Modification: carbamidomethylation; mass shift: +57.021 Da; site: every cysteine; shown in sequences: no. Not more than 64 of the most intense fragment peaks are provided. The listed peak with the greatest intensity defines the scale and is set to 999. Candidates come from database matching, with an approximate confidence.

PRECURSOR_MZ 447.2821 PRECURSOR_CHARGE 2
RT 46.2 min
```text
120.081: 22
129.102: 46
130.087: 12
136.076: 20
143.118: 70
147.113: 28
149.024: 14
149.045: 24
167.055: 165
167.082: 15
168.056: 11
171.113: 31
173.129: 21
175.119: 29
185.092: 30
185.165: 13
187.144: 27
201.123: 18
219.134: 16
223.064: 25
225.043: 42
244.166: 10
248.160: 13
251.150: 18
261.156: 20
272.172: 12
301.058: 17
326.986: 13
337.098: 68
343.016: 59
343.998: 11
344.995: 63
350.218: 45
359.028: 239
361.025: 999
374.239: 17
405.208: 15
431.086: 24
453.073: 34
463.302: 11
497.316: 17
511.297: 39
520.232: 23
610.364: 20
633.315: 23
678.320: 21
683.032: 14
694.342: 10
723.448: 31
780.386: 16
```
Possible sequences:
1. AVLVHLNK, 90%
Theoretical neutral mass: 892.5494 Da
Precursor mass error: +0.2 ppm
Explained intensity: 12%
Cleavages seen: 6 of 7
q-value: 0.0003
Protein: Uncharacterized protein (g.16214, A0A1B6FXD9)
Stretches of unproven order: A1-V2
Assigned peaks:
m/z 129.102: y1-H2O
m/z 130.087: y1-NH3
m/z 143.118: a2
m/z 147.113: y1
m/z 171.113: b2
m/z 261.156: y2
m/z 374.239: y3
m/z 511.297: y4
m/z 610.364: y5
m/z 723.448: y6

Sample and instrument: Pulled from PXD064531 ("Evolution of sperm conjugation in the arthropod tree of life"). Experimental condition: organism: Cuerna striata; material: spermatostyles (pooled from several males); extract: SDS-PAGE gel slice, in-gel tryptic digest; fraction: gel slice 3. Peptides were produced with trypsin as the protease. MS instrument: Orbitrap Fusion Lumos.